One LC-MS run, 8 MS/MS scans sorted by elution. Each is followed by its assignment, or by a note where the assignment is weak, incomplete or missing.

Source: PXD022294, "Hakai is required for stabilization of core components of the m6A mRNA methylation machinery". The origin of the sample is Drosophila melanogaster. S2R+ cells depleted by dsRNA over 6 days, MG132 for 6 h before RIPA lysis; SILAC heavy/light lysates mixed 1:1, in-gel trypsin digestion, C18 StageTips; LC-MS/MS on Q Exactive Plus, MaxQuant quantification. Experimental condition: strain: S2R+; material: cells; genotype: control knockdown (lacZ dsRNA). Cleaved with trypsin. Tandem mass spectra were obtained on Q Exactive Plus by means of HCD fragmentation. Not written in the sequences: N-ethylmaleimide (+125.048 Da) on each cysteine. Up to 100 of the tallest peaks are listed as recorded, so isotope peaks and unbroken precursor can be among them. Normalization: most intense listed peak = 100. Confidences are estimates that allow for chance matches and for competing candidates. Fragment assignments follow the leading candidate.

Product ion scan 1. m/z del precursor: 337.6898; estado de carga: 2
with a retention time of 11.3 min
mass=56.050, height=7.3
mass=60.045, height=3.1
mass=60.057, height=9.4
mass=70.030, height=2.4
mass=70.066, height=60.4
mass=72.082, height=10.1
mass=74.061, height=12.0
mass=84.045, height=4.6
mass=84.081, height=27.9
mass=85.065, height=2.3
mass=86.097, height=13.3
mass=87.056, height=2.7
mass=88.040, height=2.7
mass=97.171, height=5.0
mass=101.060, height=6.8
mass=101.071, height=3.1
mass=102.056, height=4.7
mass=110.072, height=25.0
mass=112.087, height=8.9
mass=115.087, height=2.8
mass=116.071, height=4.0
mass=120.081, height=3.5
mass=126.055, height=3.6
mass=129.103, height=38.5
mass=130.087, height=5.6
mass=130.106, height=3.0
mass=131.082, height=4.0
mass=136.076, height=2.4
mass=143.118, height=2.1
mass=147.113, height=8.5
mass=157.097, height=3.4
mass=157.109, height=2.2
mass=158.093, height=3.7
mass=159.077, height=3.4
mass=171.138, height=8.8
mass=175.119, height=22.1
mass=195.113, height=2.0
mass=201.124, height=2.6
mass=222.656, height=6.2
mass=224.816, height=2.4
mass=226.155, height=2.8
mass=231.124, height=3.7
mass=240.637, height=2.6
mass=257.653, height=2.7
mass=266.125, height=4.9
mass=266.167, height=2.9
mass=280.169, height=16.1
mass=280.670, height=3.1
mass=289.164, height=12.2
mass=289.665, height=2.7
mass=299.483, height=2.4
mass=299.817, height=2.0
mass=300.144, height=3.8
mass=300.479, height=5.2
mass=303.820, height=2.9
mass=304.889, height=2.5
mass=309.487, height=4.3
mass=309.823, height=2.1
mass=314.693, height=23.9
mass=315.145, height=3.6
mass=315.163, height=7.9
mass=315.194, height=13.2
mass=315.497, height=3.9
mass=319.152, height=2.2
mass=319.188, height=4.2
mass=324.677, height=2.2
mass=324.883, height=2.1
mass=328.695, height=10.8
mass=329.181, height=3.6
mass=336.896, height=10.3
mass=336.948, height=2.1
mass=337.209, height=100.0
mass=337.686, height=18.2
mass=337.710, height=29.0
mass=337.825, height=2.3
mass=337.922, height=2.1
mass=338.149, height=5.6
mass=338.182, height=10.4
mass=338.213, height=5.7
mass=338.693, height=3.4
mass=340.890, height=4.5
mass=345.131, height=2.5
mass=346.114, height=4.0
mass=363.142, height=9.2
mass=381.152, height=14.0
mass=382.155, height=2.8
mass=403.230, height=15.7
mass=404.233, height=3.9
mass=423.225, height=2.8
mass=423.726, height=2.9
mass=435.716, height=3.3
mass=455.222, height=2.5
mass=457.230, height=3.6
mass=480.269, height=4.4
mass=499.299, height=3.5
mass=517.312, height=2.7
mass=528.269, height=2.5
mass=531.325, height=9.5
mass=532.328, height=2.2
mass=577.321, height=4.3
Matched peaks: -
Peptide candidates: unknown

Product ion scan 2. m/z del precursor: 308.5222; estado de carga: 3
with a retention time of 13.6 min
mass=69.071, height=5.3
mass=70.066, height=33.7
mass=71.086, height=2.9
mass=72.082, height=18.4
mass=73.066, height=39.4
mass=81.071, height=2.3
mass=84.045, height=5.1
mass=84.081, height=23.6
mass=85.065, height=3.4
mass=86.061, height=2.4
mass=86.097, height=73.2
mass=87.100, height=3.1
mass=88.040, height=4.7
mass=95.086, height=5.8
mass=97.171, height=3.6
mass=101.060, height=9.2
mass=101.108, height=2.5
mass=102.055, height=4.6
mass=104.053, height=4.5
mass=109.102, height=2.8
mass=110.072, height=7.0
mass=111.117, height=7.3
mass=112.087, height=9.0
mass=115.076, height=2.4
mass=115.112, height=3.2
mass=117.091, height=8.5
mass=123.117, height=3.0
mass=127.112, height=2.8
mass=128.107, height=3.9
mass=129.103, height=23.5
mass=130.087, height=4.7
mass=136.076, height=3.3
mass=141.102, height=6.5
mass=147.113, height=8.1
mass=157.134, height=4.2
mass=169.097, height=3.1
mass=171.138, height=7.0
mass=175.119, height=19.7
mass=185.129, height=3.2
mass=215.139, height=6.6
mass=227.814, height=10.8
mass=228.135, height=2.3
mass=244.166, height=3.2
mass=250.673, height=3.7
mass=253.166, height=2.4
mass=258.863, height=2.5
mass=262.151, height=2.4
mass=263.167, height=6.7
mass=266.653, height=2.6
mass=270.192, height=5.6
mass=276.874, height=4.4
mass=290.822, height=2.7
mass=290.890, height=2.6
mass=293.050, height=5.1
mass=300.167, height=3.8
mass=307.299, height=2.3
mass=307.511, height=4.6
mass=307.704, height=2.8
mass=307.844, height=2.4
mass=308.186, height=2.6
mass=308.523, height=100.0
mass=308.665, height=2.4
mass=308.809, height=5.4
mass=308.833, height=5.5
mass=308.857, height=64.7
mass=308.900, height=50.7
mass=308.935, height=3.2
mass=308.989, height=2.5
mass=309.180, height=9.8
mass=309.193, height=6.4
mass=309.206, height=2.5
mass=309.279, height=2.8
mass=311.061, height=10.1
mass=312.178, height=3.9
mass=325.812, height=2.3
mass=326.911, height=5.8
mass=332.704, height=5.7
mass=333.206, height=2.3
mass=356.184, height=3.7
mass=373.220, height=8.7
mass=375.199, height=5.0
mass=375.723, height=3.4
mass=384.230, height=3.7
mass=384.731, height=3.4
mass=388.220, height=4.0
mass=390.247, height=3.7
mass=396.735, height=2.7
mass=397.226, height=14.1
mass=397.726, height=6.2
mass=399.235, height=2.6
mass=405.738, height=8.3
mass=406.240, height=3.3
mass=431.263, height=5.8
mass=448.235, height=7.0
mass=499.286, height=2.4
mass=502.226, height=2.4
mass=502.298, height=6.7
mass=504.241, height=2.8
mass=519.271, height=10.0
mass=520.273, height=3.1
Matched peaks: -
Peptide candidates: not identified

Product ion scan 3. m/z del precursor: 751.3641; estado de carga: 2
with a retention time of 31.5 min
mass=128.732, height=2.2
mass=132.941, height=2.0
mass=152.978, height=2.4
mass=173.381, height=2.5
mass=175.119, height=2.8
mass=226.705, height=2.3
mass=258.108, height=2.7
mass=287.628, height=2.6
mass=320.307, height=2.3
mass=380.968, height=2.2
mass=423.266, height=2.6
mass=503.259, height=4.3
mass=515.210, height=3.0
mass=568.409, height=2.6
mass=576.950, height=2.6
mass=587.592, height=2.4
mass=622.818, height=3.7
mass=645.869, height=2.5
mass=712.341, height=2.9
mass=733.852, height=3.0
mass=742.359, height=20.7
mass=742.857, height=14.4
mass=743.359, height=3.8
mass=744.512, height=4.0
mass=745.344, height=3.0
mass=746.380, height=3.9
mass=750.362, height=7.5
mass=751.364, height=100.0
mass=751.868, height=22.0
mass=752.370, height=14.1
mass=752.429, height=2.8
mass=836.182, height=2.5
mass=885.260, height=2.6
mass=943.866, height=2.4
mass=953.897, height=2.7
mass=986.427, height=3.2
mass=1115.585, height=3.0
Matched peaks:
ion	m/z
y1 +R	175.119
y4 +QAE	503.259
y6 +KD	746.380
y9 +QQL	1115.585
y10^2 +E	622.818
b2 +EQ	258.108
b4 +EQ	515.210
p-18^2	742.359
p^2	751.364
p-18^2 isotope	742.857
p-18^2 2nd isotope	743.359
p^2 isotope	751.868
p^2 2nd isotope	752.370
Peptide candidates:
1. EQEQQLKDQAER	85%
Molecular formula: C60H100N20O25
From protein: Golgin-245 (Golgin245, Q9W1R3)
Location: 995-1006

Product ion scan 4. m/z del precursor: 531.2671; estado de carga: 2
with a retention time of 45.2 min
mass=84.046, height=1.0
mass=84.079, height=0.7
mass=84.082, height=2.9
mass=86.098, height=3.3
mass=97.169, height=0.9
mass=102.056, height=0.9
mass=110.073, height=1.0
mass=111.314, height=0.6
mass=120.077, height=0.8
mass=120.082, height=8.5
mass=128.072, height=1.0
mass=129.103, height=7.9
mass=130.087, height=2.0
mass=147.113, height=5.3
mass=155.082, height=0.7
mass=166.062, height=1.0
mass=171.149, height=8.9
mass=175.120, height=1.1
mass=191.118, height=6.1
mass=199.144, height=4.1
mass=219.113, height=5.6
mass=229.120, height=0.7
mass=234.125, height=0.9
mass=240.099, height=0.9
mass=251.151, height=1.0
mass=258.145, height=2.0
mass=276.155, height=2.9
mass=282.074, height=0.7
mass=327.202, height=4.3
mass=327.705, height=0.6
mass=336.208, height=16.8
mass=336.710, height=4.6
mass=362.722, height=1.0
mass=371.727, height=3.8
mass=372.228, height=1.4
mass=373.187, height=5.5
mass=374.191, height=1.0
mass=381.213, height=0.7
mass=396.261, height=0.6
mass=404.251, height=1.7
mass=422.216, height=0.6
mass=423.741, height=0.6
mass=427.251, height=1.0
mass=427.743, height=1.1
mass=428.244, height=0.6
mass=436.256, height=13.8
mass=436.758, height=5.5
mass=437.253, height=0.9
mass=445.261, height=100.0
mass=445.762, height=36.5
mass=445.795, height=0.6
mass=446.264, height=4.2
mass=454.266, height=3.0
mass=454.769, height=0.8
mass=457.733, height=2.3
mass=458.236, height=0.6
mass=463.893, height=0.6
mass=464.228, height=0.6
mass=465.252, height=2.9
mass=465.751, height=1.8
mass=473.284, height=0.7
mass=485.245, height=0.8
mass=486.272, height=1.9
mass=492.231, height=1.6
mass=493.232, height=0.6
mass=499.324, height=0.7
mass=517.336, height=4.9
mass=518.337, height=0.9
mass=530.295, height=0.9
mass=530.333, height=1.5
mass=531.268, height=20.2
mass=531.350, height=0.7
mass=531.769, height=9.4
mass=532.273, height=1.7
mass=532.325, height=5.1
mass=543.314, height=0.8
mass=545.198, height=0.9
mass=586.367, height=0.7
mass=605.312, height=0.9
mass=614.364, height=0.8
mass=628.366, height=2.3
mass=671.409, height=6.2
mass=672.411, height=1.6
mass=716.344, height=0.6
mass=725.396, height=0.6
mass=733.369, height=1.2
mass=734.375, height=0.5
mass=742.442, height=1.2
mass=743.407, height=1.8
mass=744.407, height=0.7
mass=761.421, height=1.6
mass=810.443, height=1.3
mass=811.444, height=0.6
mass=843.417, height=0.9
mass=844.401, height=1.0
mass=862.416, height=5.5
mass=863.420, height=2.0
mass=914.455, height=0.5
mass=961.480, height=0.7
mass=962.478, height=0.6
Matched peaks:
ion	m/z
y1 +K	147.113
b2 +VV	199.144
b3 +H	336.208
b4 +E	465.252
y1-18	129.103
y1-17	130.087
a2	171.149
a4	437.253
p^2	531.268
imm E-18	84.046
imm K-17	84.079
imm E	102.056
imm H	110.073
imm F	120.082
p^2 isotope	531.769
p^2 2nd isotope	532.273
Peptide candidates:
1. VVHESSEFK	35%
Likely co-fragmented peptide: VVEQISEEK, charge 2, m/z 530.78; its peaks: y2 276.155, y4 492.231, y5 605.312, y6 733.369, y7 862.416, y8 961.480

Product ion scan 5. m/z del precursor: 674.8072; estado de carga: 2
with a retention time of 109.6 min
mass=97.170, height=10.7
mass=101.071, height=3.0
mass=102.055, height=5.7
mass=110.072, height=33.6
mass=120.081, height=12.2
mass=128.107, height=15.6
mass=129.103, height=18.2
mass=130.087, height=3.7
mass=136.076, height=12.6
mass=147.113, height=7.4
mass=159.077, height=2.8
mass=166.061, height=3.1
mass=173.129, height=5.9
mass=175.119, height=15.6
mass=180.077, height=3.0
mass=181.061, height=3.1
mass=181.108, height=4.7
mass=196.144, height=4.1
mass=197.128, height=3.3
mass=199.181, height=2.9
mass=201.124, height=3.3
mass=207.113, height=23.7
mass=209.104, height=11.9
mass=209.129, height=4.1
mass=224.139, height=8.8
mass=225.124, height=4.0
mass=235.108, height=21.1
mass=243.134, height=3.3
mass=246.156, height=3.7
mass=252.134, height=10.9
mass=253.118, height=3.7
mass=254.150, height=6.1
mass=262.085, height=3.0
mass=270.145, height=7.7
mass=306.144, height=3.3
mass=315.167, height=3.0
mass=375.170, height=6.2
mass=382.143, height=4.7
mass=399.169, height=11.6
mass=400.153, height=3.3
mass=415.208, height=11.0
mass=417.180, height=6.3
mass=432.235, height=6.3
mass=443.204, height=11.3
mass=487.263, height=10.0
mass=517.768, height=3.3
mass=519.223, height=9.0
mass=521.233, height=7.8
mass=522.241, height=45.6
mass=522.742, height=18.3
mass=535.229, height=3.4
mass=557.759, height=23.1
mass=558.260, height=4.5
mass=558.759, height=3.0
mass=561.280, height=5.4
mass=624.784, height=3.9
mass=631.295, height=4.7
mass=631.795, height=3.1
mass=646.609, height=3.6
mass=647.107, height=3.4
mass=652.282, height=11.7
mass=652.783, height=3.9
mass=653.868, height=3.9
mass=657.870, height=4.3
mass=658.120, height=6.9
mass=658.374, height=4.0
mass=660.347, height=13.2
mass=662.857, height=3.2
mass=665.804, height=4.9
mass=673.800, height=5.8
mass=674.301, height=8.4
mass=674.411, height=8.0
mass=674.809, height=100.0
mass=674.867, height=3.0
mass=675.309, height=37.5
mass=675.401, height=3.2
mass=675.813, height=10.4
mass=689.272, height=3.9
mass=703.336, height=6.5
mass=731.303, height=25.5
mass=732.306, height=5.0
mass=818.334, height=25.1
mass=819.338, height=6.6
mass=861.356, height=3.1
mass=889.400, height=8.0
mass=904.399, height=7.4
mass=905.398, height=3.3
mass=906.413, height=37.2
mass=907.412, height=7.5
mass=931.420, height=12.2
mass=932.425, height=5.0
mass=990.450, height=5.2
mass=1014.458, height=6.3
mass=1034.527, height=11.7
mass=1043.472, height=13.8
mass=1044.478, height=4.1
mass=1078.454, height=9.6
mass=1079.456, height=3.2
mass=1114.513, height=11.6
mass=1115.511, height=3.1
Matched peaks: -
Peptide candidates: not identified

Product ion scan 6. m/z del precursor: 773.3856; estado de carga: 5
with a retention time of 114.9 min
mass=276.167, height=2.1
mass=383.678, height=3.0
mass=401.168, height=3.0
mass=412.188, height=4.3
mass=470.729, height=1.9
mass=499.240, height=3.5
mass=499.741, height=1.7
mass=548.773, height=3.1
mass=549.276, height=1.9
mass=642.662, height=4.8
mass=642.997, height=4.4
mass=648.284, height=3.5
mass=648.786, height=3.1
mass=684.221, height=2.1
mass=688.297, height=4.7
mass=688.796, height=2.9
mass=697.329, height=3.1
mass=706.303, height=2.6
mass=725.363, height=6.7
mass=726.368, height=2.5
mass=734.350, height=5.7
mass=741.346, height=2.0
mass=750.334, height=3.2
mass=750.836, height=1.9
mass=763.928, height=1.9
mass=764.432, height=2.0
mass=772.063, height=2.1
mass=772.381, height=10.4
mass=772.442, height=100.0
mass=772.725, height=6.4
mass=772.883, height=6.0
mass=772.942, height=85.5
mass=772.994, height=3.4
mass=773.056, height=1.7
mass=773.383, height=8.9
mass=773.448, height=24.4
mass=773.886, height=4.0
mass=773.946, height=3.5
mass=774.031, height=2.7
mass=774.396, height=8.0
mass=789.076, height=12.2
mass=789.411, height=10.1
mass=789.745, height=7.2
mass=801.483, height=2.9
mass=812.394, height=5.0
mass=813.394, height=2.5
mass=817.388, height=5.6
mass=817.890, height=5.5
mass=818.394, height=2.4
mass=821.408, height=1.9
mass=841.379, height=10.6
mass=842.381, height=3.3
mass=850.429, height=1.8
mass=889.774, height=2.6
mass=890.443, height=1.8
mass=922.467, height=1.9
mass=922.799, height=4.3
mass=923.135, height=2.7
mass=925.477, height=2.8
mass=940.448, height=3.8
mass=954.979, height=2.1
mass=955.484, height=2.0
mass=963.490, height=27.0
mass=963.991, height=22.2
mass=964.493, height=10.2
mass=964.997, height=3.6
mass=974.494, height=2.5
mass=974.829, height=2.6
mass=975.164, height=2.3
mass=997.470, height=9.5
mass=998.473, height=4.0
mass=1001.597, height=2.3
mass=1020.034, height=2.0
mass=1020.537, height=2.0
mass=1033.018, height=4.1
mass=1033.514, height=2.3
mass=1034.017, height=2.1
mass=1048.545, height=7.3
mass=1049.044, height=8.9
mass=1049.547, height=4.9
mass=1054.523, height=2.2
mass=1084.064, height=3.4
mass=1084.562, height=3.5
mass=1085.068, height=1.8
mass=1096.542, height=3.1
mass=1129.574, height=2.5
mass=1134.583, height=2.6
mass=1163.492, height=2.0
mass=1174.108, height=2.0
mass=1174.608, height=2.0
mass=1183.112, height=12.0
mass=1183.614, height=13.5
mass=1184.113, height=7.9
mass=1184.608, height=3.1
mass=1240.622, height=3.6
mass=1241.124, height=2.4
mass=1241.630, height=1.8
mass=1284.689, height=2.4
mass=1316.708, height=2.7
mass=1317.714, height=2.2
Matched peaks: -
Peptide candidates: unassigned

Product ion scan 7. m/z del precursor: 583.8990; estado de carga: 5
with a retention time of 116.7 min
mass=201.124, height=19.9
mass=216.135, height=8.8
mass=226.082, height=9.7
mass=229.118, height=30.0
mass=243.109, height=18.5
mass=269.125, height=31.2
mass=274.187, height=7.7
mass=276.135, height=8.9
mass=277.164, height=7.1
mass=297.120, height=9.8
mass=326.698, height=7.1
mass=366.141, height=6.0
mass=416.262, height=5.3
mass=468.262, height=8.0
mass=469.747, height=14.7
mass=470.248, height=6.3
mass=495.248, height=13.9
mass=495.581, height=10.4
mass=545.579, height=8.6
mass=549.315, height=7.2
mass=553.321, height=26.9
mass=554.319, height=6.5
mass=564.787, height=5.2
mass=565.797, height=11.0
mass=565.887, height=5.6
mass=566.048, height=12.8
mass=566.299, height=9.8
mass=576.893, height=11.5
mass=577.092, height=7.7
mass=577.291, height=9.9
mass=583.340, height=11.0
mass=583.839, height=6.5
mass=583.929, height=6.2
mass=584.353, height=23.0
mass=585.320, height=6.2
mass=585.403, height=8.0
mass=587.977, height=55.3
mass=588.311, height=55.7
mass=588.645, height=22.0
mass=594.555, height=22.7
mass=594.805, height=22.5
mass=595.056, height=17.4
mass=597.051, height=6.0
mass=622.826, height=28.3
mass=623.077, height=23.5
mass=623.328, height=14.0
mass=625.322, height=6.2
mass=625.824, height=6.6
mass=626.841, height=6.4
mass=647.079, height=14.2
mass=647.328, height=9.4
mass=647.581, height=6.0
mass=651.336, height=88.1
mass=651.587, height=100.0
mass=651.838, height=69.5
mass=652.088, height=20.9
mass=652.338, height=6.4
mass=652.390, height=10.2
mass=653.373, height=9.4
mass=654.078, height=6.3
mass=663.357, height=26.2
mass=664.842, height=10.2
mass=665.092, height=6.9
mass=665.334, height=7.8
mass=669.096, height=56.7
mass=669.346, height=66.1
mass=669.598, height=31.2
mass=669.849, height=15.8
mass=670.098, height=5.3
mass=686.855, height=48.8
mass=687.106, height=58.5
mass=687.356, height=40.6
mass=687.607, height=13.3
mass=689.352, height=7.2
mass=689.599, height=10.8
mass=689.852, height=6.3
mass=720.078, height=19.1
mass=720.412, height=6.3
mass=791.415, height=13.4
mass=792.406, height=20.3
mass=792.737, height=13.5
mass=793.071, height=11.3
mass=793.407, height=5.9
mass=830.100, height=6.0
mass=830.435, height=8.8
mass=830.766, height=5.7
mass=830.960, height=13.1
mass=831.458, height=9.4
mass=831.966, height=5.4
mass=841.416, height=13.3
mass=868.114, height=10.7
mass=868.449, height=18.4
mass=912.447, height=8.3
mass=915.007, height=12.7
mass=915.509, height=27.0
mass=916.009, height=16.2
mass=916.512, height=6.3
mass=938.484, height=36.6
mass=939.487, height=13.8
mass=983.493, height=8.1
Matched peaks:
ion	m/z
y3 +QLR	416.262
y4 +H	553.321
y4^2	277.164
y5 +V	652.390
y5^2	326.698
y11^3	468.262
y14^3 +FPD	587.977
y19^3	792.406
y20^3 +I	830.100
y21^3 +N	868.114
b3 +GNA	243.109
b3-17	226.082
b4-17	297.120
y4 isotope	554.319
y14^3 isotope	588.311
y14^3 2nd isotope	588.645
y19^3 isotope	792.737
y19^3 2nd isotope	793.071
y19^3 3rd isotope	793.407
y20^3 isotope	830.435
y20^3 2nd isotope	830.766
y21^3 isotope	868.449
Peptide candidates:
1. GNAANIDLNRDFPDRLEQSHVHQLR	95%
Molecular formula: C123H195N43O40
From protein: Carboxypeptidase D (svr, P42787)
Location: 166-190
Likely co-fragmented peptide: VEFQNFQVR, charge 2, m/z 583.80; its peaks: b2 229.118, y2 274.187, y4 549.315, y5 663.357, y6 791.415, y7 938.484

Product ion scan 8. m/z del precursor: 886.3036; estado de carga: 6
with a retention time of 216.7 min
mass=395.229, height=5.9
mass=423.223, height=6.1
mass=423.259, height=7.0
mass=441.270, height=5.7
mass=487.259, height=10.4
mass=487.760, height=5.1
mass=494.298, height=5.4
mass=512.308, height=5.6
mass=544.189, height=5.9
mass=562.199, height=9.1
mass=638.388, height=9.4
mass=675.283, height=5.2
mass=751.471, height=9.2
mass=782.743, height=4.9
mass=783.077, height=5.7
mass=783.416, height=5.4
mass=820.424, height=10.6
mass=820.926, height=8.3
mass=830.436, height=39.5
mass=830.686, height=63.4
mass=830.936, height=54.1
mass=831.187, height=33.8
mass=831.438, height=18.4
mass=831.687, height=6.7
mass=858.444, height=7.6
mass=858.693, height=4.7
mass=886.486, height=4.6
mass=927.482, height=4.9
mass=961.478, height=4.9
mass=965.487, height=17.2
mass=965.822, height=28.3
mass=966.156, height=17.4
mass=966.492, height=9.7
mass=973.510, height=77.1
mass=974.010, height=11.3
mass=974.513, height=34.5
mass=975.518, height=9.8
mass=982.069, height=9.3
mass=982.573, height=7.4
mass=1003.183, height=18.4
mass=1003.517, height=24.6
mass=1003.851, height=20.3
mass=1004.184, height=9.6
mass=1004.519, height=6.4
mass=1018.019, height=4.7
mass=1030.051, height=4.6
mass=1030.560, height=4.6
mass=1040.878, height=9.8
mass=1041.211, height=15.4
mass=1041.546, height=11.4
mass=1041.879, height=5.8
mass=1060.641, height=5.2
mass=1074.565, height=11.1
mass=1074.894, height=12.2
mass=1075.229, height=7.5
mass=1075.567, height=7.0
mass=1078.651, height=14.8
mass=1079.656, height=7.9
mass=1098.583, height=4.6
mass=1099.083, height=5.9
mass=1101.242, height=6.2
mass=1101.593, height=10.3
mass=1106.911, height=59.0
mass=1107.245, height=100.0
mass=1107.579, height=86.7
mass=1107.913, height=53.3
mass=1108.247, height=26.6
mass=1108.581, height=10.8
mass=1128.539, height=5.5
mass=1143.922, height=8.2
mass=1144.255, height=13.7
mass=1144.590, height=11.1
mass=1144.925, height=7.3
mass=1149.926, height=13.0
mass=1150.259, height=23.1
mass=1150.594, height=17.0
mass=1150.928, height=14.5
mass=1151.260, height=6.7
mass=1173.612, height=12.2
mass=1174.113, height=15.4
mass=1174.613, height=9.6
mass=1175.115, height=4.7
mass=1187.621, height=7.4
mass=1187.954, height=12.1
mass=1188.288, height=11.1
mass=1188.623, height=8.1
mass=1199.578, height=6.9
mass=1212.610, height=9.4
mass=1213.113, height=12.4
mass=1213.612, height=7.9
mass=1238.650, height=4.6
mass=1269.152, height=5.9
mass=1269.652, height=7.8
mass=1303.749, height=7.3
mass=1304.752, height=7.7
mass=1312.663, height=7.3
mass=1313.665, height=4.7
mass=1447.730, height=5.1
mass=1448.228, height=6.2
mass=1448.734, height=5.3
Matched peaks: -
Peptide candidates: unidentified